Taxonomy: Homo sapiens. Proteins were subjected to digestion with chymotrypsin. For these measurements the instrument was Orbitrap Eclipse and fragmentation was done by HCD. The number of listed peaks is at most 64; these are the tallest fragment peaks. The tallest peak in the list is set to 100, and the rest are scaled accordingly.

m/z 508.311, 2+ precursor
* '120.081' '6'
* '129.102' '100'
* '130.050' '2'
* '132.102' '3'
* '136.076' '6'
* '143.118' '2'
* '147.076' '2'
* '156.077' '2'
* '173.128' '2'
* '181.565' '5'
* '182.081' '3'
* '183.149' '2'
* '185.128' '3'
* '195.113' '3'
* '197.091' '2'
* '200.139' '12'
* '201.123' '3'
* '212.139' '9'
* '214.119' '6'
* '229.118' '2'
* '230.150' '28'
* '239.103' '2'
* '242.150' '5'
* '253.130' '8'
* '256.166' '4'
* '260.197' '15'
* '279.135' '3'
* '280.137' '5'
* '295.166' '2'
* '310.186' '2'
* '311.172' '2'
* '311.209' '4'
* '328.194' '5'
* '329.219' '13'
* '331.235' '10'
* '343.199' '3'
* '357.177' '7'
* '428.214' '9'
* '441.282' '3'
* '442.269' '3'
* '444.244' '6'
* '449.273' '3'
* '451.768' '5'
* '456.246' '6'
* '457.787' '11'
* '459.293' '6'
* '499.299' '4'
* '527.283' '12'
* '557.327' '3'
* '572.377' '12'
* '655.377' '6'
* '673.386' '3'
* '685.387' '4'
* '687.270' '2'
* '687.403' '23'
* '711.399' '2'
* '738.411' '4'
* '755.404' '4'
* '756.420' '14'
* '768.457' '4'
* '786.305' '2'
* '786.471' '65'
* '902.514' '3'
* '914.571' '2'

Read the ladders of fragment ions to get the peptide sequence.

Precursor m/z = 508.311, charge = 2+, neutral mass = 1014.607 Da.

The y-ion series, read from the C-terminus, with a start of 19.018 (water plus a proton):
y1 132.102: +113.084 = L/I
y2 260.197: +128.095 = K
y3 331.235: +71.038 = A
y4 459.293: +128.058 = Q
y5 572.377: +113.084 = L/I
y6 687.403: +115.026 = D
y7 786.471: +99.068 = V
y8 914.571: +128.100 = K
Remaining mass between the last y ion and MH+: 101.04 = T

Beginning at a proton (1.007), read the b ions from the N-terminus:
b2 230.150: +229.143 = a gap that fits K + T (order open)
b3 329.219: +99.069 = V
b4 444.244: +115.025 = D
b5 557.327: +113.083 = L/I
b6 685.387: +128.060 = Q
b7 756.420: +71.033 = A
MH+ - H2O - last b ion: 241.18 = a gap that fits K + L/I (order open)

TKVDLQAKL is the matched peptide, and its calculated mass is 1014.607 Da. The mass differences alone cannot distinguish L from I.

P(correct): 0.99
Peak identities:
m/z 132.102: y1+
m/z 200.139: AK internal
m/z 201.123: DL-CO internal
m/z 212.139: b2-H2O+
m/z 229.118: DL internal
m/z 230.150: b2+
m/z 242.150: LQ internal
m/z 260.197: y2+
m/z 311.209: b3-H2O+
m/z 329.219: b3+
m/z 331.235: y3+
m/z 343.199: b6++
m/z 357.177: DLQ internal
m/z 428.214: DLQA internal
m/z 441.282: y4-H2O+
m/z 442.269: y4-NH3+
m/z 444.244: b4+
m/z 449.273: y8-NH3++
m/z 456.246: VDLQ internal
m/z 457.787: y8++
m/z 459.293: y4+
m/z 557.327: b5+
m/z 572.377: y5+
m/z 685.387: b6+
m/z 687.403: y6+
m/z 738.411: b7-H2O+
m/z 756.420: b7+
m/z 768.457: y7-H2O+
m/z 786.471: y7+
m/z 914.571: y8+